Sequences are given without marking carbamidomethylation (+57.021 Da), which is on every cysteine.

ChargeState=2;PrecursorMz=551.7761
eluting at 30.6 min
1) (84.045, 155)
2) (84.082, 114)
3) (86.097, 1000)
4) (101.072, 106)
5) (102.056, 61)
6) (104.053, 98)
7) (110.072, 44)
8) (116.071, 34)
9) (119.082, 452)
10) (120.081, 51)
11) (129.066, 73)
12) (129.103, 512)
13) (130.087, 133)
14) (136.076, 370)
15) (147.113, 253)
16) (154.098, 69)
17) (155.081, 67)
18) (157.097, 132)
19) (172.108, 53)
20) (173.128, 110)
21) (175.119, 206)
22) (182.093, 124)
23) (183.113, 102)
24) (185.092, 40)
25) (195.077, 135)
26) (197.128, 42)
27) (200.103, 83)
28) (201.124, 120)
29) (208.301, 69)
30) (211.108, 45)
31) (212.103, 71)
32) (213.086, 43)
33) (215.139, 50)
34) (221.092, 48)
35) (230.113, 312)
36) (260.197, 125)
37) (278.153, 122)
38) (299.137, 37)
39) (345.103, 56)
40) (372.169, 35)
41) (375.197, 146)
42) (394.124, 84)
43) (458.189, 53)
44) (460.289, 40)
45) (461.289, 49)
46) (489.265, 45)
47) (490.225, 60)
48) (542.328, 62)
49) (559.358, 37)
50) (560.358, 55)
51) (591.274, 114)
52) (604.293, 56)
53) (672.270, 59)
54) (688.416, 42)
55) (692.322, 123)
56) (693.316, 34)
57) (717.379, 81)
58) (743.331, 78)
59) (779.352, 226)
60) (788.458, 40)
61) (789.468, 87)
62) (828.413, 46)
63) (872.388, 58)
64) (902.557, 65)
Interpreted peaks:
| m/z | ion |
|---|---|
| 175.119 | y1 +R |
| 375.197 | y3 +AE |
| 490.225 | y4 +D |
| 591.274 | y5 +T |
| 692.322 | y6 +T |
| 779.352 | y7 +S |
| 211.108 | b2 +[-17.0265]-QV |
| 84.045 | a1 |
| 183.113 | a2 |
| 86.097 | immonium L/I |
| 101.072 | immonium Q |
| 102.056 | immonium E |
Rank 1: [-17.0265]-QVISTTDAER 0.99
Chemical formula: C45H75N13O19
Error: +6.7 ppm
Share of listed intensity explained: 31%
Bond coverage: 7 of 9
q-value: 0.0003
Organism: Felis catus
Observed mass: 1101.538 Da
Order taken from the database: Q1-V2, A8-E9

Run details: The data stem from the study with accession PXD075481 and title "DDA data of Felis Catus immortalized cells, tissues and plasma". Taxonomy: Felis catus. Tissue homogenized in 8 M urea, reduced (TCEP), alkylated (iodoacetamide), trypsin digested, C18 cleaned; nanoLC DDA on Q Exactive HF, mostly 4 h gradients, three replicate runs per tissue. Sample conditions: material: brain tissue; health: healthy. Enzyme: trypsin. Acquisition details: instrument Q Exactive HF, fragmentation HCD.